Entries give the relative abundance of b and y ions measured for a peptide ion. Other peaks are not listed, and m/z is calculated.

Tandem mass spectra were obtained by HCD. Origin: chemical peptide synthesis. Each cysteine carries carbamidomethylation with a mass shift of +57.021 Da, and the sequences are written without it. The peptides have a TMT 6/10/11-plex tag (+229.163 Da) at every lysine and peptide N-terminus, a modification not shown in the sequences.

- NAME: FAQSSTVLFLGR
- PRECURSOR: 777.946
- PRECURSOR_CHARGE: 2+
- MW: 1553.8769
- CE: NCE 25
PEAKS
(175.119,42) (y1)
(232.140,21) (y2)
(345.224,22) (y3)
(377.239,100) (b1)
(448.276,63) (b2)
(492.293,17) (y4)
(576.334,38) (b3)
(605.377,15) (y5)
(663.366,19) (b4)
(704.445,6) (y6)
(750.398,15) (b5)
(805.493,10) (y7)
(851.446,11) (b6)
(892.525,16) (y8)
(950.514,26) (b7)
(979.557,29) (y9)
(1063.599,26) (b8)
(1107.616,27) (y10)
(1178.653,50) (y11)
(1210.667,13) (b9)
END

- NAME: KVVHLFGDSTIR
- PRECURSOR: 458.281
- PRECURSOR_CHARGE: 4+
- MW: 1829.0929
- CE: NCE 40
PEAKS
(175.119,31) (y1)
(288.203,6) (y2)
(294.218,21) (b1++)
(308.213,3) (b4+++)
(343.752,63) (b2++)
(389.251,4) (y3)
(393.286,100) (b3++)
(461.816,48) (b4++)
(476.283,35) (y4)
(518.358,3) (b5++)
(587.428,10) (b1)
(591.310,7) (y5)
(648.331,34) (y6)
(686.497,11) (b2)
(785.565,13) (b3)
(795.400,23) (y7)
(908.484,3) (y8)
END

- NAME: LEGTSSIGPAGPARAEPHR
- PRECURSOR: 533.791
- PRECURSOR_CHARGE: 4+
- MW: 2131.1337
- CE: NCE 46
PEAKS
(175.119,100) (y1)
(343.254,45) (b1)
(409.231,61) (y3)
(467.254,9) (y8++)
(472.297,52) (b2)
(495.765,33) (y9++)
(529.318,50) (b3)
(531.284,46) (y10++)
(538.273,7) (y4)
(579.810,40) (y11++)
(608.321,71) (y12++)
(609.310,26) (y5)
(630.366,36) (b4)
(653.348,9) (b18+++)
(664.863,9) (y13++)
(717.398,38) (b5)
(804.430,42) (b6)
(917.514,6) (b7)
END

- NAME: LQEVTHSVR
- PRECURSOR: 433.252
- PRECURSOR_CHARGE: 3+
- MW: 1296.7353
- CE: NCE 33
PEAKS
(175.119,25) (y1)
(249.643,34) (y4++)
(274.187,7) (y2)
(300.167,18) (y5++)
(343.254,23) (b1)
(361.219,47) (y3)
(471.313,50) (b2)
(498.278,50) (y4)
(512.785,2) (b7++)
(599.326,61) (y5)
(600.355,100) (b3)
(698.394,9) (y6)
(699.424,23) (b4)
(800.472,14) (b5)
(827.437,2) (y7)
(955.496,2) (y8)
END